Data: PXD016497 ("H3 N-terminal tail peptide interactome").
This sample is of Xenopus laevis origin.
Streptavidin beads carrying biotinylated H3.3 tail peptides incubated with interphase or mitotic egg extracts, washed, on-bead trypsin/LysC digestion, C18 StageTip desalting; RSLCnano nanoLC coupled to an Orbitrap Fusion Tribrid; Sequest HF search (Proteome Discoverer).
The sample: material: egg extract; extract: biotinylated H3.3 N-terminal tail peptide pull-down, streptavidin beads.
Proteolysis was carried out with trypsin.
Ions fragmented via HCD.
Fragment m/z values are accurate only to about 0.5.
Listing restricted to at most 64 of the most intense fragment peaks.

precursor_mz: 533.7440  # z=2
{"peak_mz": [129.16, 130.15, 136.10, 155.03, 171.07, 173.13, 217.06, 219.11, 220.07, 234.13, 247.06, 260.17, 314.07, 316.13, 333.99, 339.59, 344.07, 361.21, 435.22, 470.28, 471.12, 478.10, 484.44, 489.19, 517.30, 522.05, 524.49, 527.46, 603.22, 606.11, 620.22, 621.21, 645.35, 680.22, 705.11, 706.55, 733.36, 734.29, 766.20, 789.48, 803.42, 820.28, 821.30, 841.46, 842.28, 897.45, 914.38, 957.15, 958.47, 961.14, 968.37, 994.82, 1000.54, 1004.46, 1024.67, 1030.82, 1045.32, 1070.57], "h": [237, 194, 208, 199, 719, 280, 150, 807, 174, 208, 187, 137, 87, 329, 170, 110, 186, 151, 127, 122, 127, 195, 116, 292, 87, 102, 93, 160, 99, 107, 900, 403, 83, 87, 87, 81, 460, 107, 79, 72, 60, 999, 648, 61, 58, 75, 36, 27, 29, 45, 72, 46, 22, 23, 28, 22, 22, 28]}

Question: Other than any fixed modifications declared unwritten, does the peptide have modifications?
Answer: No, there is none to report.

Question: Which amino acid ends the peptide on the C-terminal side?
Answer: Arginine, written R.

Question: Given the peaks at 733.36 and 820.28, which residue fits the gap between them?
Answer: gap=86.92; residue=serine (S); residue mass=87.03

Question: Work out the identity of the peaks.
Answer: 820.28 -> y6, 620.22 -> y4, 219.11 -> a2, 821.30 -> y6 isotope, 733.36 -> y5, 621.21 -> y4 isotope, 316.13 -> b3-H2O, 489.19 -> y3, 247.06 -> b2, 344.07 -> y2-NH3, 333.99 -> b3, 361.21 -> y2, 471.12 -> y3-H2O, 734.29 -> y5 isotope, 603.22 -> y4-NH3, 524.49 -> parent-H2O++, 803.42 -> y6-NH3

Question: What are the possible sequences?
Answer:
#1 DMSIMQWR: high

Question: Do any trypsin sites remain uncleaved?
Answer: None were missed.

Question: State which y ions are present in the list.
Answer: y2, y3, y4, y5 and y6.

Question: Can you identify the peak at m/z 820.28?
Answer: The peak at m/z 820.28 belongs to y6, i.e. the last 6 residues (SIMQWR), charge 1+.

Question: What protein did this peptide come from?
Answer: Echinoderm microtubule-associated protein-like 4 (eml4, Q2TAF3), residues 798 to 805; it is shared, with other genes numbering 8.